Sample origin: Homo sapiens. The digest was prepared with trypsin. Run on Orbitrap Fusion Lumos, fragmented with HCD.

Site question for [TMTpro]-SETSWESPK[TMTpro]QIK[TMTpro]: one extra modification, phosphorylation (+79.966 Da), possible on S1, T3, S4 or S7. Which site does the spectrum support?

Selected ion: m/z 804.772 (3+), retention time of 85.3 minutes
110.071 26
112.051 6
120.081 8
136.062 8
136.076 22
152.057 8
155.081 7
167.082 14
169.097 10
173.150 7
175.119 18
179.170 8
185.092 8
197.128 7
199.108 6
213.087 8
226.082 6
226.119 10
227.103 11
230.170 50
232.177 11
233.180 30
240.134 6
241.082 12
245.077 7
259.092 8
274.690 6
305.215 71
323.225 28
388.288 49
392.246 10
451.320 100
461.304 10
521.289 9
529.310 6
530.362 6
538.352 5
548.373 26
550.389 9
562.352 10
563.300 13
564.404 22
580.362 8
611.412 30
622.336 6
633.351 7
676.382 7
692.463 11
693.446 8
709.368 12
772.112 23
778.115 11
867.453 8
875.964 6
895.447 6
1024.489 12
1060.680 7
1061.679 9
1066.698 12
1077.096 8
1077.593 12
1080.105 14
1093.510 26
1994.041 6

The ion evidence from b4 at 709.368, b5 at 895.447 and b6 at 1024.489 matches a modified S7 and not a modification on S4. b4 at 709.368, b5 at 895.447 and b6 at 1024.489 can be explained by S7 but not by T3. Take b1 at 392.246, b4 at 709.368 and b6 at 1024.489: this evidence fits S7 and not S1. The answer is S7, corresponding to [TMTpro]-SETSWES[Phospho]PK[TMTpro]QIK[TMTpro].

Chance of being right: 99%
Peaks accounted for:
| m/z | ion |
|---|---|
| 305.22 | intact tag |
| 392.25 | b1 |
| 451.32 | y1 |
| 521.29 | b2 |
| 564.40 | y2 |
| 611.41 | y5++ |
| 622.34 | b3 |
| 692.46 | y3 |
| 709.37 | b4 |
| 772.11 | precursor-H3PO4+++ |
| 867.45 | a5 |
| 875.96 | b10-H3PO4++ |
| 895.45 | b5 |
| 1024.49 | b6 |
| 1093.51 | b7-H3PO4 |